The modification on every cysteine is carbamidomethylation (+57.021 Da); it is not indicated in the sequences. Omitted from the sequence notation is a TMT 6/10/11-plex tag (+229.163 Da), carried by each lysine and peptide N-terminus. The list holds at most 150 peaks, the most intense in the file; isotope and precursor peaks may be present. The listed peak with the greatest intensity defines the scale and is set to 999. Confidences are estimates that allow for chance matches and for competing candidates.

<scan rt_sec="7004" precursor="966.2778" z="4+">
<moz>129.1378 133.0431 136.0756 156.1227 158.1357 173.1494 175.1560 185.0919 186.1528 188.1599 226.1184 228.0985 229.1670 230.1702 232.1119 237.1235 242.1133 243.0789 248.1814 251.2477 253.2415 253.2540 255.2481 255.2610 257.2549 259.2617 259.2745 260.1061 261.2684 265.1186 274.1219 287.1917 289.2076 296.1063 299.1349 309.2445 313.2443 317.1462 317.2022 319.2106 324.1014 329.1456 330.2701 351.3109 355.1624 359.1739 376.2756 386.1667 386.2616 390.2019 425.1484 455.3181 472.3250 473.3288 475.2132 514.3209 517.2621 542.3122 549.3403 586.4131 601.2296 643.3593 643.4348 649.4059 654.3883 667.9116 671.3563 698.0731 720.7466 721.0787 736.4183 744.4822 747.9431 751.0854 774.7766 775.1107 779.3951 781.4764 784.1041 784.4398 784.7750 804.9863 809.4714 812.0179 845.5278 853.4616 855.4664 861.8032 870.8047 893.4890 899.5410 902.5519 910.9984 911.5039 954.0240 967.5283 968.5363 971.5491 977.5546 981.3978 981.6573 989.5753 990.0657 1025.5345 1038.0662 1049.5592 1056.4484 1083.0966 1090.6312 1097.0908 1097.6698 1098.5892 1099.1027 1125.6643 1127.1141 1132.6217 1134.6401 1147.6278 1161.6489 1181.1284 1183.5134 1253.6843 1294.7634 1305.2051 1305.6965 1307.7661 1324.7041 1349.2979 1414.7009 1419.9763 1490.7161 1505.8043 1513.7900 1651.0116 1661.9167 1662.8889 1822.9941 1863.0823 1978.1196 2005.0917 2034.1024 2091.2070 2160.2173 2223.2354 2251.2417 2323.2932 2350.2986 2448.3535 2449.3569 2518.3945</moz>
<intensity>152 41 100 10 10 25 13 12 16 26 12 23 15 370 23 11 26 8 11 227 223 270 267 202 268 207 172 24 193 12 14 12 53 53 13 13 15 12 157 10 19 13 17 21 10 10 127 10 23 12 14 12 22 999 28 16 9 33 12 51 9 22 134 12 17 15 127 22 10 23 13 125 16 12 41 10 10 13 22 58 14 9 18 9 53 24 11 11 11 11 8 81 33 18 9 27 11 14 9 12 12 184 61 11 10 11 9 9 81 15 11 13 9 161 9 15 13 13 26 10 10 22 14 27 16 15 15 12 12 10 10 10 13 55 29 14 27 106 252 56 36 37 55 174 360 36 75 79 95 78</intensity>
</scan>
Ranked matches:
* SPQEPKPAKPDDICVVCYTSGTTGLPK - 99%
Modifications: only the fixed ones | Formula: C159[13C]16H285N37[15N]4O51S2 | Theoretical neutral mass: 3861.0828 Da | Precursor error: -0.2 ppm | Matched intensity: 55% | Backbone bonds with an ion: 20 of 26 | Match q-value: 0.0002 | Neutral mass: 3861.082 Da | Residues the ladder does not order: P2-Q3, P5-K6, P7-K9, P10-D11, V16-C17
Fragment assignments: tag reporter at 129.1378, immonium C(cam) at 133.0431, immonium Y at 136.0756, internal-PQ at 226.1184, cleaved tag at 230.1702, internal-CV-28 at 232.1119, internal-YT-28 at 237.1235, internal-CV at 260.1061, internal-YT at 265.1186, internal-IC at 274.1219, a1 at 289.2076, internal-CY-28 at 296.1063, internal-GTTG at 317.1462, b1 at 317.2022, internal-CY at 324.1014, internal-PQE at 355.1624, internal-CVV at 359.1739, y1 at 376.2756, a2 at 386.2616, internal-CYT at 425.1484, y2-18 at 455.3181, y2 at 473.3288, a3 at 514.3209, b3 at 542.3122, y3 at 586.4131, internal-PDDIC at 601.2296, a4 at 643.3593, y4 at 643.4348, b4 at 671.3563, y5 at 744.4822, b14(3+) at 751.0854, b15(3+) at 784.1041, b15(3+) iso1 at 784.4398, b15(3+) iso2 at 784.7750, internal-PQEPK at 809.4714, y6 at 845.5278, internal-PAKPDD at 853.4616, y7 at 902.5519, y8 at 989.5753, y9 at 1090.6312, a6 at 1097.6698, b6 at 1125.6643, y10 at 1253.6843, b17(2+) at 1305.2051, b17(2+) iso1 at 1305.6965, b9 at 1651.0116, b11 at 1863.0823, b12 at 1978.1196, b13 at 2091.2070, a14 at 2223.2354, b14 at 2251.2417, b15 at 2350.2986

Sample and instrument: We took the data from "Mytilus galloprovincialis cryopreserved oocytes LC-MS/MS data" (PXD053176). Sample species: Mytilus galloprovincialis. Conditions of this sample: material: oocytes; multiplexed conditions: seawater control, DMSO 1.5 M, ethylene glycol 1.5 M, each cryoprotectant with flash freezing or monitored slow freezing; fraction: 5. For digestion, trypsin was used. Spectra were acquired on LTQ Orbitrap Elite.